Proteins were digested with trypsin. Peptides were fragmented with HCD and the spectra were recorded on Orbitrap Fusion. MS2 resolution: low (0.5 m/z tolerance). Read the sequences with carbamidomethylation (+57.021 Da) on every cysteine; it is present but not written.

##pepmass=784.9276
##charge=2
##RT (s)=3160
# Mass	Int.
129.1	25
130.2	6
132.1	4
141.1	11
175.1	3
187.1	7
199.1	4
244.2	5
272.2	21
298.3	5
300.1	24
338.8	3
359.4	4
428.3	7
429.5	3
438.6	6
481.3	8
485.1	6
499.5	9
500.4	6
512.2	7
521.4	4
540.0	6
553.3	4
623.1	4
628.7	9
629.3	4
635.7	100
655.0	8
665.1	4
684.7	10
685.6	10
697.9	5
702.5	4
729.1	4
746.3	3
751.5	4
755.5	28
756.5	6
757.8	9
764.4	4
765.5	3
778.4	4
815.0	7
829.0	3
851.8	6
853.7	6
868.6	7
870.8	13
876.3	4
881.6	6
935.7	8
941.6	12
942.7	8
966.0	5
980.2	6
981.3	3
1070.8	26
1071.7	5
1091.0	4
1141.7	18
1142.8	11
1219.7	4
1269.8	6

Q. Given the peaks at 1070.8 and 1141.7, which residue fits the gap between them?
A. The gap comes to 70.9. The residue that fits is alanine (A), residue mass 71.0.

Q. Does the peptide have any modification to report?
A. The answer is no.

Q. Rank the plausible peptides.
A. LWKAEADAPVELAR - 0.99

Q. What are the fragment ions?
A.
mz,ion
175.1,y1
272.2,a2
300.1,b2
359.4,y3
428.3,b3
481.3,b4-H2O
499.5,b4
628.7,b5
635.7,y12(2+)
684.7,y6
755.5,y7
756.5,y7+i
853.7,y8-NH3
868.6,b8-NH3
870.8,y8
941.6,y9
942.7,y9+i
1070.8,y10
1071.7,y10+i
1141.7,y11
1142.8,y11+i
1269.8,y12

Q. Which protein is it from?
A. Alpha-1,4 glucan phosphorylase (KEC54_11605, A0AAX3WPY8), residues 265 to 278; it is shared, with other genes numbering 2.

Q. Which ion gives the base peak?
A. The ion observed at m/z 635.7 is y12(2+). It represents the last 12 residues (KAEADAPVELAR), charge 2+.